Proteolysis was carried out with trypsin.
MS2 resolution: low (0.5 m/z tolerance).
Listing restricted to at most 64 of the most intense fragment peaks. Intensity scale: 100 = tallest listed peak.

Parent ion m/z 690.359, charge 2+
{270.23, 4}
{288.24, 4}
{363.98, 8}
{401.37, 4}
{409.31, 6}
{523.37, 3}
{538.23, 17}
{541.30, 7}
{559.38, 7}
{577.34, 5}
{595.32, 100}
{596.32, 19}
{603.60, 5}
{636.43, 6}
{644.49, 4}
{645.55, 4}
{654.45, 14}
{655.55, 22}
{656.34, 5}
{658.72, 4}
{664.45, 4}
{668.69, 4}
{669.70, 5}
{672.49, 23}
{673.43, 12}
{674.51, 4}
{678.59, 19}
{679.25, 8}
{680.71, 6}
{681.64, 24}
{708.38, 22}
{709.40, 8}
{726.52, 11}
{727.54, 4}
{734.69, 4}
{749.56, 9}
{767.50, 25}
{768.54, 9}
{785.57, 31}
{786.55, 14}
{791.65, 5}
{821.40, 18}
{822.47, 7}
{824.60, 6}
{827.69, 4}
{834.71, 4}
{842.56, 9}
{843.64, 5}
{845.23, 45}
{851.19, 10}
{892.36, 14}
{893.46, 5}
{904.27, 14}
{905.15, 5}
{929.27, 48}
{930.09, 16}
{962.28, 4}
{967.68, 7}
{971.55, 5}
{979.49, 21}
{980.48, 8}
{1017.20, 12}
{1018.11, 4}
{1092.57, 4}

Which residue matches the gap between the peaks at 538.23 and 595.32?
The peaks are 57.09 apart, matching glycine (G) with residue mass 57.02.

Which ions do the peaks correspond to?
409.31: y3+ +M(+15.99)DK | 538.23: y4+ +E | 595.32: y5+ +G | 708.38: y6+ +L | 821.40: y7+ +L | 892.36: y8+ +A | 979.49: y9+ +S | 1092.57: y10+ +L | 288.24: b3+ +SSL | 401.37: b4+ +L | 559.38: b6+ +SA | 672.49: b7+ +L | 785.57: b8+ +L | 842.56: b9+ +G | 971.55: b10+ +E | 577.34: y5-H2O+ | 270.23: b3-H2O+ | 541.30: b6-H2O+ | 654.45: b7-H2O+ | 767.50: b8-H2O+ | 824.60: b9-H2O+ | 644.49: a7+ | 681.64: prec-H2O++ | 596.32: y5+ iso1 | 673.43: b7+ iso1 | 709.40: y6+ iso1 | 768.54: b8-H2O+ iso1 | 786.55: b8+ iso1 | 822.47: y7+ iso1 | 843.64: b9+ iso1 | 893.46: y8+ iso1 | 980.48: y9+ iso1

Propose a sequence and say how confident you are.
SSLLSALLGEM(+15.99)DK
Estimated confidence: 99%

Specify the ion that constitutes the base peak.
That peak, m/z 595.32, is y5+: the last 5 residues (GEMDK), charge 1+.